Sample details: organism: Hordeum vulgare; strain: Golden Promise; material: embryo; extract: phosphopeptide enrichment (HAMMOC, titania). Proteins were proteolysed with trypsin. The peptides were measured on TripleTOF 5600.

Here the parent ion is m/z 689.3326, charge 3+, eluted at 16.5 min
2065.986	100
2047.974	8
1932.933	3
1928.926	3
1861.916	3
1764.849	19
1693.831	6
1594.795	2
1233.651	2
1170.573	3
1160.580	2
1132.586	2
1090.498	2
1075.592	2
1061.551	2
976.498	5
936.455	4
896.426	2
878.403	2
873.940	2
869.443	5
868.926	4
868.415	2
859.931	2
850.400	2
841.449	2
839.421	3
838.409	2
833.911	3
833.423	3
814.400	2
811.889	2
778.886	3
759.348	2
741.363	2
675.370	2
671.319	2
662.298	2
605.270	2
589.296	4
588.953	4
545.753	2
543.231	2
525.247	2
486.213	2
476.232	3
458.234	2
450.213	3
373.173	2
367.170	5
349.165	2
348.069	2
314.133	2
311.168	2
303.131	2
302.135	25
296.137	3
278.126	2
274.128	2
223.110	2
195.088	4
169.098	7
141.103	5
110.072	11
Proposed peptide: HGTAHTGPHGHHRPAAAAPAD (firm)
Monoisotopic mass: 2064.9739 Da | Precursor mass error: +1.0 ppm | Explained intensity: 76% | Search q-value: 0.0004 | Precursor neutral mass: 2064.976 Da | Cleavage: one end was not made by the enzyme
Peak labels: 2065.986 precursor+, 302.135 y3+, 1764.849 b18+, 110.072 imm. H, 169.098 PA internal, 1693.831 b17+, 367.170 b4+, 976.498 y10+, 141.103 PA-CO internal, 195.088 b2+, 936.455 y19++, 1932.933 b20+, 296.137 b3+, 1928.926 y20+, 1170.573 y12+, 839.421 y9+, 1861.916 b19+, 605.270 b6+, 662.298 b7+, 838.409 b17-H2O++, 349.165 b4-H2O+, 1090.498 b11+, 811.889 b16++, 373.173 y4+, 873.940 b18-H2O++, 850.400 y17++, 896.426 b9+, 486.213 b5-H2O+, 759.348 b8+, 278.126 b3-H2O+, 878.403 b9-H2O+, 868.415 a9+, 545.753 b11++